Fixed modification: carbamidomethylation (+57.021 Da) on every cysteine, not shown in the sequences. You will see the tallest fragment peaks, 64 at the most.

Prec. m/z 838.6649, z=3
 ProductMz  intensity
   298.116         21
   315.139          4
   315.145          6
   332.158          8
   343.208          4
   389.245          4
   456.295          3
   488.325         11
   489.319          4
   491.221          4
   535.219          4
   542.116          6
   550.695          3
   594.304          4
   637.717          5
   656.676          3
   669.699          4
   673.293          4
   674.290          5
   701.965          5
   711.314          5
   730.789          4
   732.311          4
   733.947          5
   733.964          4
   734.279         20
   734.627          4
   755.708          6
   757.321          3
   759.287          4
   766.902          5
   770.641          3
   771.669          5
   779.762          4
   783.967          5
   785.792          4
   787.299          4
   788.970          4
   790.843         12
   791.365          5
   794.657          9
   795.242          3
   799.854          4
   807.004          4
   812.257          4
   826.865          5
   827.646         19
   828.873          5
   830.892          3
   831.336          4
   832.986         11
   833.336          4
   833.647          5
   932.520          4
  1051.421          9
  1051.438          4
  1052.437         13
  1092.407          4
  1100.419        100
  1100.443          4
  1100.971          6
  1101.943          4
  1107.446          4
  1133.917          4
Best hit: WQPDT(+79.97)EEEY(+79.97)EDSSGNVVNKK
How sure: outside chance
Close rivals: WQPDTEEEY(+79.97)EDSS(+79.97)GNVVNKK (outside chance); WQPDTEEEY(+79.97)EDS(+79.97)SGNVVNKK (outside chance)
These differ only in where the modification sits.
Measured neutral mass: 2512.973 Da
Peak labels, taking the likeliest candidate: {"1100.419": "y18^2", "298.116": "b2-NH3", "488.325": "y4", "832.986": "precursor-NH3^3", "315.145": "b2", "733.947": "y18^3", "932.520": "y9", "389.245": "y3", "1051.438": "y18-H3PO4^2"}

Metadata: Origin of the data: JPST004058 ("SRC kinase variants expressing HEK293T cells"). Source species: Homo sapiens. Conditions of this sample: strain: HEK293T; material: cell lysate; extract: TiO2 phosphopeptide enrichment. The proteins had been digested by trypsin.